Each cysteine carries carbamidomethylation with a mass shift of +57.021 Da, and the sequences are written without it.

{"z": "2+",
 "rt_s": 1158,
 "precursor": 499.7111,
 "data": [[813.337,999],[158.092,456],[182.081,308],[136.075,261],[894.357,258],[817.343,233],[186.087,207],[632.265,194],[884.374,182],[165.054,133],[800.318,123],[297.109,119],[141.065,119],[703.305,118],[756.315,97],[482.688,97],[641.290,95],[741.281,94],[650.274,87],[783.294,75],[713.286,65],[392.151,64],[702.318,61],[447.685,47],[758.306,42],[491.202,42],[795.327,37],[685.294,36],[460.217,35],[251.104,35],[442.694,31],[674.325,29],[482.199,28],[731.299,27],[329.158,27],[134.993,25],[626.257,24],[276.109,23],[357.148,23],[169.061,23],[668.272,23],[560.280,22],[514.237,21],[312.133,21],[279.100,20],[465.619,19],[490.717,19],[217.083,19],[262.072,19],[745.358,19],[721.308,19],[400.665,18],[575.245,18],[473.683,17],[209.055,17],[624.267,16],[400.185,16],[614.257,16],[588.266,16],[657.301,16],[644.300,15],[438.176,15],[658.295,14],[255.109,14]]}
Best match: NAGDRSTDY
Confidence: secure
Elemental formula: C39H59N13O18; Monoisotopic mass: 997.4101 Da; Mass error: -2.5 ppm; Matched intensity: 65%; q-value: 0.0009; Organism: Homo sapiens; Measured neutral mass: 997.408 Da
Marked peaks: 136.075 Imm-Y, 158.092 a2, 169.061 b2-NH3, 182.081 y1, 186.087 b2, 217.083 internal TD, 279.100 y2-H2O, 297.109 y2, 329.158 internal GDR, 400.665 b8-NH3^2+, 442.694 y8^2+, 460.217 internal DRST, 491.202 prec-NH3^2+, 514.237 b5, 624.267 y5-NH3, 641.290 y5, 674.325 a7, 685.294 b7-NH3, 702.318 b7, 756.315 y6, 795.327 y7-H2O, 800.318 b8-NH3, 813.337 y7, 817.343 b8, 884.374 y8

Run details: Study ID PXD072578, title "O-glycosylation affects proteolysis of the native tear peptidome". In terms of species, the sample is from Homo sapiens. Sample details: material: tear fluid; extract: endogenous peptides (10 kDa filtrate). Protease treatment was omitted before the peptides were measured. Acquisition details: instrument Orbitrap Eclipse, fragmentation HCD.